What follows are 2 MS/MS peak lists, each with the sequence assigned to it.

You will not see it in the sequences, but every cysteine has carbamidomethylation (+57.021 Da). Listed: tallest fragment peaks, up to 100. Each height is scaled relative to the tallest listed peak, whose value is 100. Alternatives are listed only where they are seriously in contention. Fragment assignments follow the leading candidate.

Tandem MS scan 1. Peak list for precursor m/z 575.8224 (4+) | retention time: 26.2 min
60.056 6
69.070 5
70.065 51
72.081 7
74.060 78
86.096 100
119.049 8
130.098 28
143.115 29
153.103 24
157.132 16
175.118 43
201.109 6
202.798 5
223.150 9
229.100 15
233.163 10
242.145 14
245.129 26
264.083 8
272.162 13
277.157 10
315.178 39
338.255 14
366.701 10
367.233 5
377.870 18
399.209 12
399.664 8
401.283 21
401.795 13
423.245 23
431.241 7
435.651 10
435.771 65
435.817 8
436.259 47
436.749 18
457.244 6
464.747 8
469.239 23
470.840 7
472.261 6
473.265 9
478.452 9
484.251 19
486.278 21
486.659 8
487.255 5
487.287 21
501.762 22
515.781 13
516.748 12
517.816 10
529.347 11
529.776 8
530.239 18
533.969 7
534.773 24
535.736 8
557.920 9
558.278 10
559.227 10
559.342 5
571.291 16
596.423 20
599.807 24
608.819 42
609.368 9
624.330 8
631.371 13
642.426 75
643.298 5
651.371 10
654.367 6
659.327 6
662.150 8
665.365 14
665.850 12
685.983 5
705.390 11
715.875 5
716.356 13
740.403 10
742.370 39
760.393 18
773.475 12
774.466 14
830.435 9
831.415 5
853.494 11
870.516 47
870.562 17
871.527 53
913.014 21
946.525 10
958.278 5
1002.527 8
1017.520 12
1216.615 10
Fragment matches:
175.118: y1 +R
401.283: y3 +LI
529.347: y4 +Q
642.426: y5 +L
773.475: y6 +M
870.516: y7 +P
435.771: y7 2+
315.178: b6 2+
760.393: b7 +M
529.776: b11 2+
1216.615: b13 +TG
608.819: b13 2+
665.365: b14 2+ +I
715.875: b15 2+ +T
853.494: y7-NH3
705.390: y14-H2O 2+
913.014: y18-NH3 2+
742.370: b7-H2O
571.291: b12-H2O 2+
599.807: b13-H2O 2+
157.132: a2
229.100: int PM
245.129: int MI
70.065: immonium P
74.060: immonium T
86.096: immonium L/I
Best hit: LAHHLGMIAGGTGITPMLQLIR (firm, 99%)

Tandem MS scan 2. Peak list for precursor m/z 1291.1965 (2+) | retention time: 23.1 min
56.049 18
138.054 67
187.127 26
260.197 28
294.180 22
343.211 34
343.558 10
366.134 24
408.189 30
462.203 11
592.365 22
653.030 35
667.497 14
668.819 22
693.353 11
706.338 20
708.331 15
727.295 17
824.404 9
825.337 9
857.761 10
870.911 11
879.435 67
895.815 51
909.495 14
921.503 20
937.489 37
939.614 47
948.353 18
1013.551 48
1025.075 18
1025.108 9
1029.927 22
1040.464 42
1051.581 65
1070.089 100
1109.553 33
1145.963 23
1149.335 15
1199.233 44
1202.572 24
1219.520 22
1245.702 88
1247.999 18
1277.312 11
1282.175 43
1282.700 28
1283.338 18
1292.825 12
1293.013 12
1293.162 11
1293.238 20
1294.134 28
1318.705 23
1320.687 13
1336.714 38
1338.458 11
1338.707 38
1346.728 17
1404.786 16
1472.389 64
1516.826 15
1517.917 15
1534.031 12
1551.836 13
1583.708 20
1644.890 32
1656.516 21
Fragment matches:
343.211: y3 +PAR
1051.581: y10
1245.702: y12 +PP
1346.728: y13 +T
1516.826: y15 +LG
1644.890: y16 +Q
1013.551: y19 2+ +HMI
1070.089: y20 2+ +L
824.404: b8
937.489: b9 +I
1336.714: b13
1318.705: b13-H2O
909.495: a9
1282.175: parent-H2O 2+
1282.700: parent-NH3 2+
Best hit: IGSNALHMIQLGTPPPPTTQALPAR (good, 90%)

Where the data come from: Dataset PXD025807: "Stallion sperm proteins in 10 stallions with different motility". Taxonomy: Equus caballus. Digest: trypsin. The data were collected using CID fragmentation.